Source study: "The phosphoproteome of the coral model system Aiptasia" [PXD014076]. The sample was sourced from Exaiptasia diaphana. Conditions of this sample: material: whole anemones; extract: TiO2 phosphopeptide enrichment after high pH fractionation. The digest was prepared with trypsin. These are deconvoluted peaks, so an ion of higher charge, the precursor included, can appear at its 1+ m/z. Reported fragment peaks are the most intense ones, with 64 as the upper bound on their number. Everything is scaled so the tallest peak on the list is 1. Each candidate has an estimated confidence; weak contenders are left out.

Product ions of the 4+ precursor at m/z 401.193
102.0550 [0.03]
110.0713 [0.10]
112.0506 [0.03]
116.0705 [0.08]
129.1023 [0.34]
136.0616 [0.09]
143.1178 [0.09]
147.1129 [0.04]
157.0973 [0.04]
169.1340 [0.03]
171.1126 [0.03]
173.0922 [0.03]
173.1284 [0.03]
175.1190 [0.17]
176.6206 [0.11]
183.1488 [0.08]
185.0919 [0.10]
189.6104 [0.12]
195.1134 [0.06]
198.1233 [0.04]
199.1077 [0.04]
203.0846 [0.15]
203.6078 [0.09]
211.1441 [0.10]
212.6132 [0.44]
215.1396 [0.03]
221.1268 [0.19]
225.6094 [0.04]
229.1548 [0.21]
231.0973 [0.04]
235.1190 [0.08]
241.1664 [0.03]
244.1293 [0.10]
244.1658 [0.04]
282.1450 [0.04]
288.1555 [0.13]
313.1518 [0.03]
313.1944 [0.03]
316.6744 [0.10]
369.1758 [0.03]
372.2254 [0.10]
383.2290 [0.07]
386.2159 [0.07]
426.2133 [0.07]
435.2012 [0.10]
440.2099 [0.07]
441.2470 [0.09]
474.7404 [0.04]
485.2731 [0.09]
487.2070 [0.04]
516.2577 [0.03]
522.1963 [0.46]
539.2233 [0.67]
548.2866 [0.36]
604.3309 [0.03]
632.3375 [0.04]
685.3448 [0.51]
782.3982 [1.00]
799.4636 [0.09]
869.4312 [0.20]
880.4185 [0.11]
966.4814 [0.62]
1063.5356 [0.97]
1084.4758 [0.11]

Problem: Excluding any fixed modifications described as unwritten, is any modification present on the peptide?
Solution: Yes, as follows: phosphorylation on S3.

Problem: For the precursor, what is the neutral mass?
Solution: Result 1600.743 Da; calc: (m/z − 1.00728) × 4.

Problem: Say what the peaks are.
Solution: 782.3982: y6, 1063.5356: y9, 539.2233: b4, 966.4814: y8, 685.3448: y5, 522.1963: b4-NH3, 548.2866: y4, 129.1023: b2²⁺, 869.4312: y7, 221.1268: b4-H3PO4²⁺, 175.1190: y1, 435.2012: y3, 185.0919: internal-PS, 110.0713: immonium H, 441.2470: b4-H3PO4, 235.1190: internal-PH, 426.2133: y7-H2O²⁺, 195.1134: internal-PP, 282.1450: internal-PPS, 474.7404: y8-H2O²⁺, 157.0973: internal-PS-CO, 102.0550: immonium E, 516.2577: internal-PPSPH

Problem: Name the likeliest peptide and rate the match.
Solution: KKS(+79.97)DPPSPHIMER
Probability: 0.98